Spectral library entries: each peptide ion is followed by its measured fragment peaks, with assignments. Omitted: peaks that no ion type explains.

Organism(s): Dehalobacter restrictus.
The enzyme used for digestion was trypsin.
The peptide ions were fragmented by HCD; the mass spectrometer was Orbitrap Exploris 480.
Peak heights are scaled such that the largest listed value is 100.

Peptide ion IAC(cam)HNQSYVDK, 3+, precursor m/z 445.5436
* mass 110.071; rel_int 53; ion Imm-H
* mass 129.102; rel_int 100; ion y(1)-H2O
* mass 130.086; rel_int 44; ion y(1)-NH3
* mass 133.043; rel_int 9; ion Imm-C(cam)
* mass 136.076; rel_int 29; ion Imm-Y
* mass 147.113; rel_int 78; ion y(1)
* mass 157.133; rel_int 27; ion a(2)
* mass 185.128; rel_int 10; ion b(2)
* mass 244.129; rel_int 6; ion y(2)-H2O
* mass 245.113; rel_int 6; ion y(2)-NH3
* mass 262.140; rel_int 66; ion y(2)
* mass 361.209; rel_int 21; ion y(3)
* mass 369.134; rel_int 8; ion int AC(cam)H
* mass 384.173; rel_int 9; ion y(9)^3
* mass 412.138; rel_int 6; ion int C(cam)HN
* mass 483.178; rel_int 12; ion int AC(cam)HN
* mass 495.735; rel_int 38; ion y(8)^2
* mass 524.272; rel_int 13; ion y(4)
* mass 540.196; rel_int 8; ion int C(cam)HNQ
* mass 567.243; rel_int 7; ion y(9)-NH3^2
* mass 575.750; rel_int 10; ion y(9)^2
* mass 576.254; rel_int 11; ion y(9)^2 M+1
* mass 602.756; rel_int 8; ion y(10)-NH3^2
* mass 611.271; rel_int 14; ion y(10)^2
* mass 611.304; rel_int 7; ion y(5)
* mass 722.339; rel_int 7; ion y(6)-NH3
* mass 739.365; rel_int 8; ion y(6)
* mass 853.402; rel_int 35; ion y(7)
* mass 990.463; rel_int 10; ion y(8)
How sure: 0.99